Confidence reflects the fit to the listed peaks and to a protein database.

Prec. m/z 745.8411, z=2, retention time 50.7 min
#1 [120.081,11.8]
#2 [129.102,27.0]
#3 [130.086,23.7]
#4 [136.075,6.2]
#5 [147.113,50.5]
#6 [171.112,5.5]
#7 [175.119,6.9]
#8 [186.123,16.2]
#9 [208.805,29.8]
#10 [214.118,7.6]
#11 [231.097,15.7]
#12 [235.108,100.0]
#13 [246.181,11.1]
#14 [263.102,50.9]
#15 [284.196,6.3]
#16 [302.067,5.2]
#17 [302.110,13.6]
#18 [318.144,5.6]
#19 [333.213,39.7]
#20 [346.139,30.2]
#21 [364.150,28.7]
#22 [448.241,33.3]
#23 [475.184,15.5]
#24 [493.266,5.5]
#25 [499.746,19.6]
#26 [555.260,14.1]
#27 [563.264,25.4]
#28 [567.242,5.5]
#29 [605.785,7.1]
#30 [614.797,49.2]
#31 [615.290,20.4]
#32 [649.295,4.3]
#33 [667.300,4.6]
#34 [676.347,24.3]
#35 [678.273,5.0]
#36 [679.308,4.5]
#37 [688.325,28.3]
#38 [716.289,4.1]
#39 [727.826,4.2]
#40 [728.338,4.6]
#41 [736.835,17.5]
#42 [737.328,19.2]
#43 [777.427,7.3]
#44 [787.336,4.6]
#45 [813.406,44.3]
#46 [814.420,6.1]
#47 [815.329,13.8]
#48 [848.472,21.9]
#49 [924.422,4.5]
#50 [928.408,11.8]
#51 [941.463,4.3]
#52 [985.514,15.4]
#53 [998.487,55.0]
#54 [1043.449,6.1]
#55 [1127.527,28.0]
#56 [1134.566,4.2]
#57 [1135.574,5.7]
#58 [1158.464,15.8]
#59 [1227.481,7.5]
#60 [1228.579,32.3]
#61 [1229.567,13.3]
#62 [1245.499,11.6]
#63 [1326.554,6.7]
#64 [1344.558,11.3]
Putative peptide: DFTEGQHLDDSVK - 99%
Mass error: -0.6 ppm | From protein: MucBP domain-containing protein (BSQ49_08770, A0A3Q8CA76) | Position in protein: 272-284 | Neutral mass: 1489.668 Da
Marked peaks: F immonium 120.081; y1-H2O 129.102; y1-NH3 130.086; y1 147.113; TE internal 231.097; a2 235.108; y2 246.181; b2 263.102; y3 333.213; b3-H2O 346.139; b3 364.150; y4 448.241; b4-H2O 475.184; y9^2 499.746; y10-H2O^2 555.260; y5 563.264; y11-H2O^2 605.785; y11^2 614.797; y6 676.347; b6 678.273; y12^2 688.325; precursor-H2O^2 736.835; precursor-NH3^2 737.328; a7 787.336; y7 813.406; b7 815.329; b8 928.408; y8 941.463; y9 998.487; b9 1043.449; y10 1127.527; b10 1158.464; b11-H2O 1227.481; y11 1228.579; b11 1245.499; b12-H2O 1326.554; b12 1344.558

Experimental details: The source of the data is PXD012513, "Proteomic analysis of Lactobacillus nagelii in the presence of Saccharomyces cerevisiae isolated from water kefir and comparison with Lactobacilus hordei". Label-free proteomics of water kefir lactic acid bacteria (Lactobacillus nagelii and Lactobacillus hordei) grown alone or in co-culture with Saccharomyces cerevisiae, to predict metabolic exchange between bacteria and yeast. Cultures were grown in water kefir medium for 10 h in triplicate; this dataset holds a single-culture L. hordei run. Cultures TCA-precipitated, acetone washed, urea lysis with glass-bead disruption, DTT reduction, chloroacetamide alkylation, trypsin digestion, C18 desalting; nanoLC C18 120 min gradient on Q Exactive HF, data-dependent HCD, label-free. Experimental condition: organism: Liquorilactobacillus hordei; strain: TMW 1.1822; material: whole culture cells; treatment: none (single culture); time: 10 hour; medium: water kefir medium. Proteins were cut into peptides with trypsin. Instrument = Q Exactive HF; fragmentation = HCD.